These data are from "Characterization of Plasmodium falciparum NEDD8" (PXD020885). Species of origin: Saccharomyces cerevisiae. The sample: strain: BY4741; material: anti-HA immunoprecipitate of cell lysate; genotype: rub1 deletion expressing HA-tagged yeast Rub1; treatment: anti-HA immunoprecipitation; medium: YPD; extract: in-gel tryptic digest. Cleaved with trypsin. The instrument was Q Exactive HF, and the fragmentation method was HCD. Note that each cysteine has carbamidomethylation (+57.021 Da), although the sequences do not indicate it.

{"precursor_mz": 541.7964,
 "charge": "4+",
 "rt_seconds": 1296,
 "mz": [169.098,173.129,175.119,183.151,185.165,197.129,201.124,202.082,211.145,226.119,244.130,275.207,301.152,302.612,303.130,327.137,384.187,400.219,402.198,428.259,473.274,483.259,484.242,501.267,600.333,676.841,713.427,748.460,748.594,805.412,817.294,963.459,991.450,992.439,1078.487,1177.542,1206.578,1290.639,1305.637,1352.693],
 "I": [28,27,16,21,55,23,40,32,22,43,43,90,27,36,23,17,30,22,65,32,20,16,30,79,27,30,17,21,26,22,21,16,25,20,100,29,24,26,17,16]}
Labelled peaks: 275.21: y2+, 1352.69: y12+, 676.84: y12++, 201.12: b2+, 402.20: b4+, 501.27: b5+, 600.33: b6+, 713.43: b7+, 384.19: b4-H2O+, 483.26: b5-H2O+, 484.24: b5-NH3+, 173.13: a2+, 473.27: a5+, 226.12: int. VSG-H2O, 244.13: int. VSG, 301.15: int. SNV, 303.13: int. TSN, 400.22: int. SNVV
Peptide: VTSNVVLVSGEGERFTVDKK (prob. 90%)
Elemental formula: C94H158N26O32 | Intensity explained: 51% | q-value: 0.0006 | From protein: Suppressor of kinetochore protein 1 (SKP1, P52286) | Organism: Saccharomyces cerevisiae